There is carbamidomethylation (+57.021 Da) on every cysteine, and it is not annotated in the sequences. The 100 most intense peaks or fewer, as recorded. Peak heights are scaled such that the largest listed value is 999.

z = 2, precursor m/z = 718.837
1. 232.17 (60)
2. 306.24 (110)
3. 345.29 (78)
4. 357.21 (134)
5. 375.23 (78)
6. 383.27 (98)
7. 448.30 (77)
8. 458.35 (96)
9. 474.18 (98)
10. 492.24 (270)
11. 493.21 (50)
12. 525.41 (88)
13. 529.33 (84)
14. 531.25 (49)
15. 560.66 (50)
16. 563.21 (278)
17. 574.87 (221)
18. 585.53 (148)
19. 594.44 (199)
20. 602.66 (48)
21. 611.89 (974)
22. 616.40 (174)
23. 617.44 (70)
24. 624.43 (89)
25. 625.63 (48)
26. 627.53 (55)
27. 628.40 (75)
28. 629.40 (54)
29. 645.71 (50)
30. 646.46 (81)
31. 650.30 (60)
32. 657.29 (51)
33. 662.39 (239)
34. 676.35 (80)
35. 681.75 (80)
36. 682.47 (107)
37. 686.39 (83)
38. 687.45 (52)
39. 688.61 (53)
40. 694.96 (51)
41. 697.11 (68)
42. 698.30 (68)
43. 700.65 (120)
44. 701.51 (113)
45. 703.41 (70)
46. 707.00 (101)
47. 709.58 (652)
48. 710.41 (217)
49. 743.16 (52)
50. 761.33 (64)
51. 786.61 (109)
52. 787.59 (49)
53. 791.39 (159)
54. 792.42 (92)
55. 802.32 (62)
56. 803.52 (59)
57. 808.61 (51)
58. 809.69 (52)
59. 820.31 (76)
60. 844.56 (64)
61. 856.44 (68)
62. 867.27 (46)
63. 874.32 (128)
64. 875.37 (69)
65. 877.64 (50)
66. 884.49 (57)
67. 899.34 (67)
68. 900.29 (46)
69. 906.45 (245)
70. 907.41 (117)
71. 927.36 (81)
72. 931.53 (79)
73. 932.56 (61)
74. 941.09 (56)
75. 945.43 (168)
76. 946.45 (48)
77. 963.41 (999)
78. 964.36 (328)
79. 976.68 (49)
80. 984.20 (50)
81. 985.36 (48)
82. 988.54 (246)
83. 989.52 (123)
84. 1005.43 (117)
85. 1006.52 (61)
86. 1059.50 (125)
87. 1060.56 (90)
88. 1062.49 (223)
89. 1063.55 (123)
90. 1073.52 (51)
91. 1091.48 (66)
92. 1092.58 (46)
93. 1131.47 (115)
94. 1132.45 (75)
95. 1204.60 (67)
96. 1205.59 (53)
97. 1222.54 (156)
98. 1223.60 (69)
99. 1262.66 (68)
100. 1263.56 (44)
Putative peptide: ITCVGDDIAWMR
How sure: 99%
Mods: only the fixed ones
Molecular formula: C61H97N17O19S2
Monoisotopic mass: 1435.6588 Da
Share of listed intensity explained: 54%
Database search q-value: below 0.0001
Residues whose order the peaks leave open: none
Ions assigned: y_2 +MR 306.24 | y_3 +W 492.24 | y_4 +A 563.21 | y_5 +I 676.35 | y_6 +D 791.39 | y_7 +D 906.45 | y_8 +G 963.41 | y_9 +V 1062.49 | y_10 +C 1222.54 | y_10^2+ 611.89 | y_11^2+ +T 662.39 | b_3 +ITC 375.23 | b_5 +VG 531.25 | b_7 +DD 761.33 | b_8 +I 874.32 | b_9 +A 945.43 | b_10 +W 1131.47 | b_11 +M 1262.66 | y_10-18 1204.60 | b_3-18 357.21 | b_8-18 856.44 | b_9-18 927.36 | b_4 or y_3-18 474.18 | precursor-18^2+ 709.58 | y_3 iso1 493.21 | y_6 iso1 792.42 | b_8 iso1 875.37 | y_7 iso1 907.41 | y_8 iso1 964.36 | y_9 iso1 1063.55 | b_10 iso1 1132.45 | y_10 iso1 1223.60 | b_11 iso1 1263.56

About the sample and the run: The sample was prepared from Magallana gigas. Sample conditions: material: gill mitochondria; extract: phosphoprotein-enriched mitochondrial proteins. Protease: trypsin. Expect fragment mass errors of up to 0.5 m/z.